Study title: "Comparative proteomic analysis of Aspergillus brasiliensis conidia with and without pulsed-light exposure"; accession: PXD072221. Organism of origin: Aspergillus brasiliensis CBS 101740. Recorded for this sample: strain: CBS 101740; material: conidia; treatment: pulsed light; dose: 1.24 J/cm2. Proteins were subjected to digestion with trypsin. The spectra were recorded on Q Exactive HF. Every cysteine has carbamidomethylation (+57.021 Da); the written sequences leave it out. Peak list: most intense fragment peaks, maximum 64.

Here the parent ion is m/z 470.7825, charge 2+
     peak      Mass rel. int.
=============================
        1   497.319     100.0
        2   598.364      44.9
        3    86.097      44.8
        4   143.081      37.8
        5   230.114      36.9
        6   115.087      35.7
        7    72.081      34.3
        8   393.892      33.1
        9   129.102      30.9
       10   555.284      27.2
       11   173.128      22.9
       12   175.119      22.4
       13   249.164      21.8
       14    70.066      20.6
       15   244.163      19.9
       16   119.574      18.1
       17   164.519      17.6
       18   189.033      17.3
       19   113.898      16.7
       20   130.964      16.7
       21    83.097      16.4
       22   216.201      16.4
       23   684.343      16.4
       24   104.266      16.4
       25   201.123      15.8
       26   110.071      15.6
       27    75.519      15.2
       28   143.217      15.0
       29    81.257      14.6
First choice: AASLTPPKR, 99%
Mods: none | Elemental formula: C41H73N13O12 | Mass error: +0.3 ppm | Explained intensity: 53% | Bonds covered: 5 of 8 | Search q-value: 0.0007 | From protein: HMG box domain-containing protein (ASPBRDRAFT_29120, A0A1L9UQQ8) | Location: 134-142 | Order not fixed by the main ion series: P6-K8
Fragment ions: 70.066: imm P | 86.097: imm L/I | 115.087: a2 | 143.081: b2 | 173.128: int. SL-CO | 175.119: y1 | 201.123: int. SL | 230.114: b3 | 249.164: y4 2+ | 497.319: y4 | 598.364: y5